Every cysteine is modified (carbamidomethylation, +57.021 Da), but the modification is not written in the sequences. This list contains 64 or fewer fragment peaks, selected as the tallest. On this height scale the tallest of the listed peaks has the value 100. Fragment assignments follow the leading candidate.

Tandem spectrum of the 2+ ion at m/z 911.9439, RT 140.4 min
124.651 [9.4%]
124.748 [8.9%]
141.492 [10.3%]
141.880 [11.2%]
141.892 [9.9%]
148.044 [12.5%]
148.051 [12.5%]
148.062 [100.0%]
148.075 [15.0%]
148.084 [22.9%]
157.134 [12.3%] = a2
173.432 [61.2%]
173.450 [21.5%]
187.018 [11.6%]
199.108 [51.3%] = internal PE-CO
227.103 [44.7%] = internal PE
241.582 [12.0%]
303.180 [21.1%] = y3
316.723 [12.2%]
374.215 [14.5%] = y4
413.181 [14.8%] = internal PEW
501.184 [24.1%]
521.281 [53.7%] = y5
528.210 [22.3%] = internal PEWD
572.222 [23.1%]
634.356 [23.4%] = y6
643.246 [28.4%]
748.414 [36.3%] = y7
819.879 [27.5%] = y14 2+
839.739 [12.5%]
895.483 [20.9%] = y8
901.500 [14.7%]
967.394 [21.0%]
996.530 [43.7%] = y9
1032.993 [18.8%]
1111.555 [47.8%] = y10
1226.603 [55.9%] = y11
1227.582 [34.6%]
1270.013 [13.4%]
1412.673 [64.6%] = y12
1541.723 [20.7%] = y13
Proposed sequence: ALPEWDDTFNIFAAGR
Probability: 0.99
Molecular formula: C84H119N21O25; Error: +2.5 ppm; Share of listed intensity explained: 52%; Protein: Rab11 family-interacting protein 5 (Rab11fip5, Q6ZQ33); Protein positions: 665-680; Measured neutral mass: 1821.873 Da; Order not fixed by the main ion series: A1-L2, A14-R16

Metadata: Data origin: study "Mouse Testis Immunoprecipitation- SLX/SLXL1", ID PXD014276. Sample: Mus musculus. The protein sample was treated with trypsin for digestion. MS2 fragmentation method: HCD.